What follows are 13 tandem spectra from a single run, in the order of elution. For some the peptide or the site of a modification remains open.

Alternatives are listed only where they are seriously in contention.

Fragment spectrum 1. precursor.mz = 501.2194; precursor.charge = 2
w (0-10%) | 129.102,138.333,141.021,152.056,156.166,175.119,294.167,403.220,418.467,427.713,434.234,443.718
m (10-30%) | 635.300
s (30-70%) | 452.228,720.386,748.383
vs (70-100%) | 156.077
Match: RHS(ph)ASNLH, likely, 65%; or RHSAS(ph)NLH, unlikely, 35%
The fragments leave the site open.
Peaks accounted for, taking the likeliest candidate:
m/z 156.077: y1+
m/z 452.228: p-H3PO4++
m/z 748.383: b7-H3PO4+
m/z 635.300: b6-H3PO4+
m/z 294.167: b2+
m/z 434.234: b4-H3PO4+

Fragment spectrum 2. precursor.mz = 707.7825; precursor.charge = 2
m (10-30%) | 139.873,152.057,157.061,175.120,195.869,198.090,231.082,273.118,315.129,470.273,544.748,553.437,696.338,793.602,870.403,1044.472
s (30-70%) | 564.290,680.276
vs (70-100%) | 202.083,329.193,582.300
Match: SNASSSSNPSS(ph)PGR, probable, 90%; or SNASSSSNPS(ph)SPGR, unlikely, 10%
The fragments leave the site open.
Elemental formula: C50H84N19O27P
Calculated mass: 1413.5522 Da
Precursor error: -1.2 ppm
Bonds covered: 5 of 13
Peaks accounted for, taking the likeliest candidate:
m/z 202.083: b2+
m/z 329.193: y3+
m/z 582.300: y6-H3PO4+
m/z 680.276: y6+
m/z 870.403: y9-H3PO4+
m/z 273.118: b3+
m/z 1044.472: y11-H3PO4+
m/z 696.338: y7-H3PO4+
m/z 175.120: y1+

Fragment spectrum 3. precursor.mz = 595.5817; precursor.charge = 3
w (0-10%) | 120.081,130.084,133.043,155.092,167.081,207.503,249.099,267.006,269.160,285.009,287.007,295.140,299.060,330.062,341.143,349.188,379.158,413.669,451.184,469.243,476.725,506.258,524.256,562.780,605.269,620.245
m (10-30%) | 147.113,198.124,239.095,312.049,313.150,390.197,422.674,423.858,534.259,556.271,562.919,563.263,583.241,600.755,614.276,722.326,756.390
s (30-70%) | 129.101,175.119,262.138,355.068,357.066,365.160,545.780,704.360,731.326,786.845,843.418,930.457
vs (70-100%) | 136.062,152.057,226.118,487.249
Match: PQSFC(cam)HSSSIS(ph)PQDK, probable, 90%; or PQSFC(cam)HSSS(ph)ISPQDK, unlikely, 5%
The fragments leave the site open.
Elemental formula: C71H110N21O29PS
Calculated mass: 1783.7237 Da
Precursor error: -0.2 ppm
Bonds covered: 9 of 14
Peaks accounted for, taking the likeliest candidate:
m/z 487.249: y4+
m/z 226.118: b2+
m/z 129.101: y1-H2O+
m/z 843.418: y8-H3PO4+
m/z 930.457: y9-H3PO4+
m/z 262.138: y2+
m/z 731.326: y13-H3PO4++
m/z 556.271: y5-H3PO4+
m/z 147.113: y1+
m/z 313.150: b3+
m/z 534.259: y10-H3PO4++
m/z 583.241: y10++
m/z 614.276: y11-H3PO4++
m/z 756.390: y7-H3PO4+
m/z 198.124: a2+
m/z 422.674: b7++
m/z 562.919: p-H3PO4+++
m/z 600.755: b11-H3PO4++
m/z 390.197: y3+
m/z 295.140: b3-H2O+
m/z 620.245: b5+
m/z 379.158: b6++
m/z 130.084: y1-NH3+
m/z 341.143: int PQD
m/z 413.669: b7-H2O++
m/z 469.243: y4-H2O+
m/z 133.043: C(cam) immonium
m/z 120.081: F immonium

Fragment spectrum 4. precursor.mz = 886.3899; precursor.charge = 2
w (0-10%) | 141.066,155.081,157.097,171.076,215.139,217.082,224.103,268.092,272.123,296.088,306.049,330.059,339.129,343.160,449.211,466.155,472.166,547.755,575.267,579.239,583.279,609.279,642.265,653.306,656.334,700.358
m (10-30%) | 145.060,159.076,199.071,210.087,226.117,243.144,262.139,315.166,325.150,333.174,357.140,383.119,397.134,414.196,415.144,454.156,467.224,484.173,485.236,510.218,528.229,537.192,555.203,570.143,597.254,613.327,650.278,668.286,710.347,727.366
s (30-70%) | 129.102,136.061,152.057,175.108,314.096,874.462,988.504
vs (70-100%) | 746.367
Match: ASS(ph)EDTLNKPGSTAASGV, probable, 85%; or AS(ph)SEDTLNKPGSTAASGV, unlikely, 10%
The fragments leave the site open.
Elemental formula: C68H115N20O33P
Calculated mass: 1770.7673 Da
Precursor error: -1.2 ppm
Bonds covered: 8 of 17
Peaks accounted for, taking the likeliest candidate:
m/z 746.367: y9+
m/z 874.462: y10+
m/z 988.504: y11+
m/z 175.108: y2+
m/z 262.139: y3+
m/z 485.236: int PGSTAA
m/z 159.076: b2+
m/z 315.166: y4-H2O+
m/z 570.143: b5+
m/z 357.140: b4-H3PO4+
m/z 333.174: y4+
m/z 414.196: int PGSTA
m/z 343.160: int PGST
m/z 472.166: b5-H3PO4+
m/z 141.066: b2-H2O+
m/z 157.097: y2-H2O+

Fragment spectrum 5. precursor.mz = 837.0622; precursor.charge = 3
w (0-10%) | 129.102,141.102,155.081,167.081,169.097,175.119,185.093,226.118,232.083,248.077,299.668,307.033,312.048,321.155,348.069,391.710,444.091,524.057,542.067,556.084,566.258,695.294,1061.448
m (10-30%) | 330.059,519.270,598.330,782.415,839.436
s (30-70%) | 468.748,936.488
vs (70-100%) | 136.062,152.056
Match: no confident match

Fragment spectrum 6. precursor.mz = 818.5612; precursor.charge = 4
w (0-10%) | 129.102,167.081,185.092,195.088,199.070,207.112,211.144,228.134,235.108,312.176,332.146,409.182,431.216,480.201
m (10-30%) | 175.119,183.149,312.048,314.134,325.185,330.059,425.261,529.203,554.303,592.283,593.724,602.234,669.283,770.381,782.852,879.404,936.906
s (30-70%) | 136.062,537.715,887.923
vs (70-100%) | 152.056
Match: GHHVTDS(ph)ENDEPLNLNAS(ph)DS(ph)ESEELHR, possible, 45%; or GHHVT(ph)DSENDEPLNLNAS(ph)DS(ph)ESEELHR, unlikely, 30%
The fragments leave the site open.
Peaks accounted for, taking the likeliest candidate:
m/z 537.715: b10-H3PO4++
m/z 770.381: y6+
m/z 936.906: y16-H3PO4++
m/z 175.119: y1+
m/z 325.185: int PLN
m/z 602.234: b11-H3PO4++
m/z 425.261: y3+
m/z 554.303: y4+
m/z 314.134: b3-H2O+
m/z 312.176: y2+
m/z 431.216: b4+
m/z 480.201: b9-H3PO4++
m/z 332.146: b3+
m/z 195.088: b2+

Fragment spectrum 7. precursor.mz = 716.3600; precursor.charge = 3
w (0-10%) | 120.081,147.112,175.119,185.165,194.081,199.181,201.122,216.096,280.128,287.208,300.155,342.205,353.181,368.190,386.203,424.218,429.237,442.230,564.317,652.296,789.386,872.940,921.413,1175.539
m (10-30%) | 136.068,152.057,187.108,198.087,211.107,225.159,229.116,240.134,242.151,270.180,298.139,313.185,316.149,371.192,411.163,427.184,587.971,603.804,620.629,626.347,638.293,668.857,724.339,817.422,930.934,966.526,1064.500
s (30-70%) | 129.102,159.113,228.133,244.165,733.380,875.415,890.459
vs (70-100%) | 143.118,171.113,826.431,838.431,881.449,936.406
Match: GLVQSVELQEKPDLAES(ph)PK, confident, 99%
Elemental formula: C90H152N23O35P
Calculated mass: 2146.0559 Da
Precursor error: +1.1 ppm
Bonds covered: 8 of 18
Peaks accounted for:
m/z 838.431: y8-H3PO4+
m/z 826.431: y15-H3PO4++
m/z 143.118: a2+
m/z 936.406: y8+
m/z 171.113: b2+
m/z 733.380: y13-H3PO4++
m/z 875.415: y15++
m/z 244.165: y2+
m/z 129.102: y1-H2O+
m/z 159.113: int SV-CO
m/z 228.133: int VQ
m/z 890.459: y16-H3PO4++
m/z 187.108: int SV
m/z 668.857: y12-H3PO4++
m/z 930.934: y16-NH3++
m/z 316.149: int SVE
m/z 966.526: y9-H3PO4+
m/z 270.180: b3+
m/z 1064.500: y9+
m/z 626.347: y6-H3PO4+
m/z 298.139: int SVE-H2O
m/z 229.116: int VE
m/z 242.151: int LQ
m/z 313.185: y3-H3PO4+
m/z 371.192: y7-H3PO4++
m/z 411.163: y3+
m/z 211.107: int VE-H2O
m/z 198.087: int QS-H2O
m/z 652.296: y11-H2O++
m/z 1175.539: y10-H2O+
m/z 147.112: y1+
m/z 216.096: int QS
m/z 368.190: int QEK-H2O
m/z 386.203: int QEK
m/z 429.237: int SVEL
m/z 442.230: y4-H3PO4+
m/z 300.155: int DLA
m/z 201.122: int VE-CO

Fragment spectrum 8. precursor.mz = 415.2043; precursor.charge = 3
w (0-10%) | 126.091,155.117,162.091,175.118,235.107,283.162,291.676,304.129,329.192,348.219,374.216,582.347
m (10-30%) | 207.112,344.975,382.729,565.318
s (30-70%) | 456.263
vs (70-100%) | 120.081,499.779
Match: FSFS(ph)LPRPGR, confident, 99%
Elemental formula: C54H83N16O16P
Calculated mass: 1242.5911 Da
Precursor error: +0.0 ppm
Bonds covered: 5 of 9
Peaks accounted for:
m/z 499.779: y9-H3PO4++
m/z 120.081: F immonium
m/z 456.263: y8-H3PO4++
m/z 382.729: y7-H3PO4++
m/z 207.112: a2+
m/z 565.318: y5-NH3+
m/z 291.676: y5++
m/z 582.347: y5+
m/z 329.192: y3+
m/z 348.219: y6++
m/z 235.107: b2+
m/z 175.118: y1+
m/z 283.162: y5-NH3++

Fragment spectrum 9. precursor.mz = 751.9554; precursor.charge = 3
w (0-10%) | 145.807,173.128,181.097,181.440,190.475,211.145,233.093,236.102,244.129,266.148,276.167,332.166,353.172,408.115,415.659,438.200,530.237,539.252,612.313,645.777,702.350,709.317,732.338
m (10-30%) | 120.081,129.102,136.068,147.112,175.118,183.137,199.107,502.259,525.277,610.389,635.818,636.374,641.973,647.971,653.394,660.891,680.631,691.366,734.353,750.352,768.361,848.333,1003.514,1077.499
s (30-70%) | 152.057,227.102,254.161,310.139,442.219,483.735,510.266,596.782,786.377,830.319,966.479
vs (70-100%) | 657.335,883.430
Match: RPTS(ph)TSSS(ph)PET(ph)PEFSTFR, unlikely, 25%; or RPT(ph)STSSS(ph)PET(ph)PEFSTFR, unlikely, 15%; or RPTSTS(ph)SS(ph)PET(ph)PEFSTFR, unlikely, 15%; or RPTSTSS(ph)S(ph)PET(ph)PEFSTFR, unlikely, 15%
The fragments leave the site open.
Peaks accounted for, taking the likeliest candidate:
m/z 883.430: y7+
m/z 657.335: y5+
m/z 483.735: y8-H3PO4++
m/z 254.161: b2+
m/z 596.782: y10-H3PO4++
m/z 442.219: y7++
m/z 227.102: int PE
m/z 786.377: y6+
m/z 510.266: y4+
m/z 768.361: y6-H2O+
m/z 120.081: F immonium
m/z 199.107: int PT
m/z 175.118: y1+
m/z 525.277: b5-H3PO4+
m/z 408.115: int PET(ph)
m/z 709.317: int PEFSTF
m/z 645.777: y10++
m/z 612.313: b6-H3PO4+
m/z 181.097: int PT-H2O

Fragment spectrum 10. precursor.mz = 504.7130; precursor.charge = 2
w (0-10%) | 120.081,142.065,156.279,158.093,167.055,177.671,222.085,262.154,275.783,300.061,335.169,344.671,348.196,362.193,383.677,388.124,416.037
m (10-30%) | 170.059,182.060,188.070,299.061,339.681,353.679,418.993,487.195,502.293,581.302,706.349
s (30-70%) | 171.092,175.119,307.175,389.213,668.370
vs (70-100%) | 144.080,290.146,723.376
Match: IFQS(ph)YDR, likely, 80%; or IFQSY(ph)DR, unlikely, 5%
The fragments leave the site open.
Peaks accounted for, taking the likeliest candidate:
m/z 290.146: y2+
m/z 389.213: b3+
m/z 175.119: y1+
m/z 120.081: F immonium
m/z 158.093: y1-NH3+

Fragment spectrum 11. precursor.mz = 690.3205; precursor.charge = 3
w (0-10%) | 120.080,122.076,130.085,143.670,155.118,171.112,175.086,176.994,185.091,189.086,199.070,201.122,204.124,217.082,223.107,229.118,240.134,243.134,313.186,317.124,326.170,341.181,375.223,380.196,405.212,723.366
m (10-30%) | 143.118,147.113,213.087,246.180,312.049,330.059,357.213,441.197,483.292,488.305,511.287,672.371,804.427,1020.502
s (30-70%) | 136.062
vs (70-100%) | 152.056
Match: LDPDAQKLDFS(ph)SAEPEVK, possible, 45%; or LDPDAQKLDFSS(ph)AEPEVK, unlikely, 30%
The fragments leave the site open.
Peaks accounted for, taking the likeliest candidate:
m/z 441.197: b4+
m/z 246.180: y2+
m/z 147.113: y1+
m/z 357.213: y3-H2O+
m/z 375.223: y3+
m/z 130.085: y1-NH3+
m/z 326.170: b3+
m/z 229.118: b2+
m/z 201.122: a2+
m/z 380.196: y7++
m/z 120.080: F immonium

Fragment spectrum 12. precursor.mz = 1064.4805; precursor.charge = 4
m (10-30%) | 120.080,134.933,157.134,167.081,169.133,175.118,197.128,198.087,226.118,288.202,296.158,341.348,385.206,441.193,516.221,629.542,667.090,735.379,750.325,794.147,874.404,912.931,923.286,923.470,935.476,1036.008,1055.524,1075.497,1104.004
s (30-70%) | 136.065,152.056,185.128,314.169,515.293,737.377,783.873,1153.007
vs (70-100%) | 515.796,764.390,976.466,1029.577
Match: LAEAPSPAPTPS(ph)PTPVEDLGPQTSTS(ph)PGRLS(ph)PDFAEELR, unlikely, 35%; or LAEAPSPAPTPSPT(ph)PVEDLGPQTSTS(ph)PGRLS(ph)PDFAEELR, unlikely, 20%; or LAEAPSPAPTPS(ph)PTPVEDLGPQTS(ph)TSPGRLS(ph)PDFAEELR, unlikely, 5%; or LAEAPSPAPTPS(ph)PTPVEDLGPQTST(ph)SPGRLS(ph)PDFAEELR, unlikely, 5%
The fragments leave the site open.
Peaks accounted for, taking the likeliest candidate:
m/z 976.466: y8+
m/z 764.390: y6+
m/z 185.128: b2+
m/z 314.169: b3+
m/z 1153.007: y20++
m/z 783.873: y13++
m/z 737.377: b8+
m/z 175.118: y1+
m/z 441.193: int PVED
m/z 226.118: int PQ
m/z 935.476: b10+
m/z 385.206: b4+
m/z 1075.497: y19-H3PO4++
m/z 1104.004: y20-H3PO4++
m/z 288.202: y2+
m/z 197.128: int PV
m/z 120.080: F immonium
m/z 296.158: b3-H2O+
m/z 157.134: a2+
m/z 169.133: int PV-CO

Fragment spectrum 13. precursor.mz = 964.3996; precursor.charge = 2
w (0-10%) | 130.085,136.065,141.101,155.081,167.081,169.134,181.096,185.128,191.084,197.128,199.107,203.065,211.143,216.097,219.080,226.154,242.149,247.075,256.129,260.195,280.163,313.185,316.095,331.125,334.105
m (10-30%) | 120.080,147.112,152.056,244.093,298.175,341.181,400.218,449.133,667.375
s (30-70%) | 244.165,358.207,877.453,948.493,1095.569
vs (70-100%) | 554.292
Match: DSMDQSAFAGFS(ph)FVNPK, probable, 90%
Elemental formula: C82H119N20O30PS
Calculated mass: 1926.7859 Da
Precursor error: -0.7 ppm
Bonds covered: 6 of 16
Peaks accounted for:
m/z 877.453: y8-H3PO4+
m/z 948.493: y9-H3PO4+
m/z 244.165: y2+
m/z 358.207: y3+
m/z 147.112: y1+
m/z 120.080: F immonium
m/z 244.093: int DQ
m/z 449.133: b4+
m/z 341.181: y3-NH3+
m/z 203.065: b2+
m/z 130.085: y1-NH3+
m/z 334.105: b3+
m/z 247.075: int MD
m/z 316.095: b3-H2O+
m/z 331.125: int DQS
m/z 226.154: y2-H2O+
m/z 216.097: int QS
m/z 219.080: int SM
m/z 191.084: int SM-CO

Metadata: This one is from Homo sapiens. Sample conditions: material: cancer cell line. Enzymatic digestion was performed using trypsin. MS/MS acquired on Q Exactive Plus.